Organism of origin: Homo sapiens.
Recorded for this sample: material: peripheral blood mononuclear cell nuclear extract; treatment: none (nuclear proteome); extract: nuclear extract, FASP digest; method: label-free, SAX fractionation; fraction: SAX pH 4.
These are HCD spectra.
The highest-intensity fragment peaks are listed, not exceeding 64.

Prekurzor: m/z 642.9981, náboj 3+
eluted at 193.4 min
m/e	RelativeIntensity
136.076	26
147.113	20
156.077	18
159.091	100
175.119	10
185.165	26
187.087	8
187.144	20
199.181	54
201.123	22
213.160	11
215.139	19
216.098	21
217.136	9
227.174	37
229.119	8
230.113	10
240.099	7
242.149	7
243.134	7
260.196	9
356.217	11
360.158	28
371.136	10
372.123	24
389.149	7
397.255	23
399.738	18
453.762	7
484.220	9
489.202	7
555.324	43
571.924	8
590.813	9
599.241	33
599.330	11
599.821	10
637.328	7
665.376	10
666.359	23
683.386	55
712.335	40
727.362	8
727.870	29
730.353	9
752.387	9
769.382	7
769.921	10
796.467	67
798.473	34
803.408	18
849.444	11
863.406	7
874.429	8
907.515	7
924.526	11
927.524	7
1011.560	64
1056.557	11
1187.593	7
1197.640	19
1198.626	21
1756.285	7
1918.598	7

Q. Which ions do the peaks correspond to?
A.
y1 +K	147.113
y2 +L	260.196
y3 +H	397.255
y5 +SA	555.324
y6 +Q	683.386
y7 +L	796.467
y8 +Q	924.526
y9 +S	1011.560
y10 +W	1197.640
y13++ +IDI	769.921
b3 +QEM	389.149
y6-H2O	665.376
y6-NH3	666.359
y8-H2O++	453.762
y10-NH3++	590.813
b2-H2O	240.099
b3-H2O	371.136
b3-NH3	372.123
b4-H2O	484.220
b6-H2O	712.335
a2	230.113
int ID-CO	201.123
int SQ	216.098
int ID	229.119
int QL	242.149
int MID	360.158
int EMID	489.202
Imm-W	159.091

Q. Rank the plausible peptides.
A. QEMIDIWSQLQSAHLK [0.99]

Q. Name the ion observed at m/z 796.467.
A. m/z 796.467 is y7: the last 7 residues (LQSAHLK), charge 1+.

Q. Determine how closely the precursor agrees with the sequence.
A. We calculate m/z 642.9963, so the error is +2.9 ppm.

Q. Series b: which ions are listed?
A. b3.